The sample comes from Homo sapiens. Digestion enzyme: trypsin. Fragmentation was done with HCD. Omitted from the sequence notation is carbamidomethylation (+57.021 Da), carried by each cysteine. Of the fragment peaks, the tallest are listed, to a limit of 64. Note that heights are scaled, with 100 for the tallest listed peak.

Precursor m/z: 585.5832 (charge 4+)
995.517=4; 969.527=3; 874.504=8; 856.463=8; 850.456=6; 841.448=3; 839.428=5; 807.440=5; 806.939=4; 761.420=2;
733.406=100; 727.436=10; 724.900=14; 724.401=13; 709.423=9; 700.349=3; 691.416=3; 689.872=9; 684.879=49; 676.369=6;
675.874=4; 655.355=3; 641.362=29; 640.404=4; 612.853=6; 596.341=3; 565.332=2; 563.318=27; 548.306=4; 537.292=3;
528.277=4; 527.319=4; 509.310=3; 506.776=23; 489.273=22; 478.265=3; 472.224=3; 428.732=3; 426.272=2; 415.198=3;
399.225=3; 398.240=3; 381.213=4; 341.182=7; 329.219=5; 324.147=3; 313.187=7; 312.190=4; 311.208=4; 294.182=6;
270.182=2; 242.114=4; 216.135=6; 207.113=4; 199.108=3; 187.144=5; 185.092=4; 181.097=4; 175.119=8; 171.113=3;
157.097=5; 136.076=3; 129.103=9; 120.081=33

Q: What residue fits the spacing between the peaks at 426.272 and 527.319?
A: Spacing 101.047 -> threonine (T), residue mass 101.048.

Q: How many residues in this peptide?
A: Length: 22 residues.

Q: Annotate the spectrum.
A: 733.41 y14++, 684.88 y13++, 120.08 Imm-F, 641.36 y12++, 563.32 y10++, 506.78 y9++, 489.27 y14+++, 724.90 y14-H2O++ 13C, 724.40 y14-H2O++, 727.44 b7, 709.42 b7-H2O, 129.10 internal GV-CO, 874.50 b8, 175.12 y1, 856.46 y7, 341.18 internal PSGV, 676.37 y6-NH3, 850.46 y16++, 216.14 b2, 612.85 y11++, 839.43 y7-NH3, 329.22 b3, 807.44 y15++ 13C, 157.10 internal GV, 242.11 internal PSG, 806.94 y15++, 185.09 internal PS, 640.40 b6, 675.87 y13-H2O++, 311.21 b3-H2O, 312.19 b3-NH3, 527.32 b5, 995.52 y9-NH3, 548.31 y4-NH3, 199.11 b2-NH3, 841.45 y16-H2O++, 478.27 y8++, 171.11 internal IG, 509.31 b5-H2O, 399.23 internal PTLS, 428.73 y7++, 136.08 Imm-Y, 270.18 internal GVI, 426.27 b4, 565.33 y4

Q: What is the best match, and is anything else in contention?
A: {"SKLPTLSFPSGVIGVYGAPHRR": "high"}

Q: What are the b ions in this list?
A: b2, b3, b4, b5, b6, b7 and b8.

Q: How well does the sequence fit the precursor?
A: Taking 585.5800 as the calculated m/z, the error equals +5.4 ppm.

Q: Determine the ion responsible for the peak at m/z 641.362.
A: The peak at m/z 641.362 is y12++: the last 12 residues (GVIGVYGAPHRR), charge 2+.

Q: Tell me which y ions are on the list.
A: y1, y4, y7, y8, y9, y10, y11, y12, y13, y14, y15 and y16.